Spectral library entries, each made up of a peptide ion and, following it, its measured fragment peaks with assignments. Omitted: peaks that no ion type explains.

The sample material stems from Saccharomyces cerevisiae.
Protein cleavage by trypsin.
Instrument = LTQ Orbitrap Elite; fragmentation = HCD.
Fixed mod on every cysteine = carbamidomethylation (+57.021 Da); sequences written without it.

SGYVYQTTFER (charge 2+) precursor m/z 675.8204
- 136.076 [30] <Y immonium>
- 175.119 [3] <y1>
- 235.144 [9] <internal-YV-CO>
- 263.139 [5] <internal-YV>
- 308.124 [57] <b3>
- 379.197 [11] <a4>
- 407.193 [21] <b4>
- 472.727 [2] <y7^2+>
- 552.278 [8] <y4>
- 570.255 [3] <b5>
- 594.783 [2] <y9-H2O^2+>
- 603.796 [4] <y9^2+>
- 653.328 [24] <y5>
- 781.383 [35] <y6>
- 926.437 [4] <y7-H2O>
- 927.432 [5] <y7-NH3>
- 944.449 [100] <y7>
- 1043.513 [32] <y8>
Probability: 0.99

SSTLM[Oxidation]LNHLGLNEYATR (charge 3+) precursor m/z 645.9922
- 147.076 [13] <a2>
- 175.071 [18] <b2>
- 187.143 [12] <internal-TL-CO>
- 215.139 [8] <internal-TL>
- 258.109 [30] <b3-H2O>
- 276.120 [13] <b3>
- 347.205 [12] <y3>
- 371.194 [8] <b4-H2O>
- 510.270 [17] <y4>
- 587.309 [18] <y10^2+>
- 624.659 [13] <precursor-CH4SO^3+>
- 639.312 [15] <y5>
- 639.981 [12] <precursor-H2O^3+>
- 644.324 [20] <y11^2+>
- 700.867 [48] <y12^2+>
- 753.359 [15] <y6>
- 774.387 [100] <y13^2+>
- 798.934 [12] <y14-CH4SO^2+>
- 830.927 [73] <y14^2+>
- 872.944 [16] <y15-NH3^2+>
- 881.450 [67] <y15^2+>
- 923.454 [33] <y8>
- 924.980 [7] <y16^2+>
- 1013.509 [9] <b9>
Probability: 0.99